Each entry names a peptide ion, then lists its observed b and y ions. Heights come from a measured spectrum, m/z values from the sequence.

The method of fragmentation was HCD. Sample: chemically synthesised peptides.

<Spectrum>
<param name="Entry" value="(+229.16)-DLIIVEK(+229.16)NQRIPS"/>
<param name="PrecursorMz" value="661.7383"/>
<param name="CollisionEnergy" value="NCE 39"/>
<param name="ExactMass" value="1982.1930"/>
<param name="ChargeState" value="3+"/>
<peaks>
<pt mz="203.103" y="62" assignment="y2"/>
<pt mz="316.187" y="4" assignment="y3"/>
<pt mz="345.197" y="100" assignment="b1"/>
<pt mz="458.281" y="80" assignment="b2"/>
<pt mz="472.288" y="9" assignment="y4"/>
<pt mz="536.327" y="26" assignment="y7^2+"/>
<pt mz="571.365" y="100" assignment="b3"/>
<pt mz="600.346" y="11" assignment="y5"/>
<pt mz="600.849" y="3" assignment="y8^2+"/>
<pt mz="635.413" y="24" assignment="b7^2+"/>
<pt mz="650.383" y="10" assignment="y9^2+"/>
<pt mz="684.449" y="58" assignment="b4"/>
<pt mz="692.434" y="12" assignment="b8^2+"/>
<pt mz="706.925" y="13" assignment="y10^2+"/>
<pt mz="714.389" y="9" assignment="y6"/>
<pt mz="756.464" y="34" assignment="b9^2+"/>
<pt mz="763.467" y="8" assignment="y11^2+"/>
<pt mz="783.518" y="16" assignment="b5"/>
<pt mz="820.009" y="11" assignment="y12^2+"/>
<pt mz="834.514" y="3" assignment="b10^2+"/>
<pt mz="912.560" y="14" assignment="b6"/>
<pt mz="1071.647" y="5" assignment="y7"/>
<pt mz="1200.690" y="8" assignment="y8"/>
<pt mz="1299.758" y="7" assignment="y9"/>
<pt mz="1412.842" y="9" assignment="y10"/>
</peaks>
</Spectrum>

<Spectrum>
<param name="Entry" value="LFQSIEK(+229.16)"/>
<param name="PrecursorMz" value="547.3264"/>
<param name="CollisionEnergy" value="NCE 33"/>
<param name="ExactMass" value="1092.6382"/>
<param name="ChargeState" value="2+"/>
<peaks>
<pt mz="261.160" y="22" assignment="b2"/>
<pt mz="376.276" y="52" assignment="y1"/>
<pt mz="389.218" y="10" assignment="b3"/>
<pt mz="417.250" y="3" assignment="y5^2+"/>
<pt mz="476.250" y="6" assignment="b4"/>
<pt mz="490.784" y="1" assignment="y6^2+"/>
<pt mz="505.318" y="100" assignment="y2"/>
<pt mz="618.402" y="36" assignment="y3"/>
<pt mz="705.434" y="80" assignment="y4"/>
<pt mz="833.493" y="22" assignment="y5"/>
<pt mz="980.561" y="1" assignment="y6"/>
</peaks>
</Spectrum>

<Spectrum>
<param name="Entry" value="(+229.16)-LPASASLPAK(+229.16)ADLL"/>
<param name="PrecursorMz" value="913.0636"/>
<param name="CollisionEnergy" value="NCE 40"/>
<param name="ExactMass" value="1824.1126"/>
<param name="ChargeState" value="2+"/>
<peaks>
<pt mz="343.254" y="100" assignment="b1"/>
<pt mz="440.307" y="5" assignment="b2"/>
<pt mz="511.344" y="9" assignment="b3"/>
<pt mz="598.376" y="11" assignment="b4"/>
<pt mz="669.413" y="9" assignment="b5"/>
<pt mz="697.942" y="3" assignment="b10^2+"/>
<pt mz="756.445" y="19" assignment="b6"/>
<pt mz="788.508" y="9" assignment="y5"/>
<pt mz="790.974" y="6" assignment="b12^2+"/>
<pt mz="859.545" y="3" assignment="y6"/>
<pt mz="869.529" y="10" assignment="b7"/>
<pt mz="956.598" y="42" assignment="y7"/>
<pt mz="966.582" y="1" assignment="b8"/>
<pt mz="1069.682" y="4" assignment="y8"/>
<pt mz="1156.714" y="3" assignment="y9"/>
<pt mz="1227.751" y="1" assignment="y10"/>
<pt mz="1314.783" y="1" assignment="y11"/>
<pt mz="1482.873" y="5" assignment="y13"/>
</peaks>
</Spectrum>

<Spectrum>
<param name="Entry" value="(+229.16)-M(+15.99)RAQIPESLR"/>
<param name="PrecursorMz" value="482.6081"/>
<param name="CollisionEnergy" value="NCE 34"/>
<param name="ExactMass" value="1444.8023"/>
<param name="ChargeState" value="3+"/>
<peaks>
<pt mz="175.119" y="53" assignment="y1"/>
<pt mz="267.157" y="1" assignment="b2^2+"/>
<pt mz="288.203" y="4" assignment="y2"/>
<pt mz="301.169" y="19" assignment="y5^2+"/>
<pt mz="366.705" y="2" assignment="b4^2+"/>
<pt mz="375.235" y="28" assignment="y3"/>
<pt mz="423.247" y="3" assignment="b5^2+"/>
<pt mz="471.773" y="1" assignment="b6^2+"/>
<pt mz="533.307" y="2" assignment="b2"/>
<pt mz="535.309" y="27" assignment="y9^2+"/>
<pt mz="536.295" y="7" assignment="b7^2+"/>
<pt mz="579.811" y="4" assignment="b8^2+"/>
<pt mz="601.330" y="100" assignment="y5"/>
<pt mz="604.344" y="12" assignment="b3"/>
<pt mz="714.414" y="11" assignment="y6"/>
<pt mz="842.473" y="6" assignment="y7"/>
<pt mz="913.510" y="10" assignment="y8"/>
</peaks>
</Spectrum>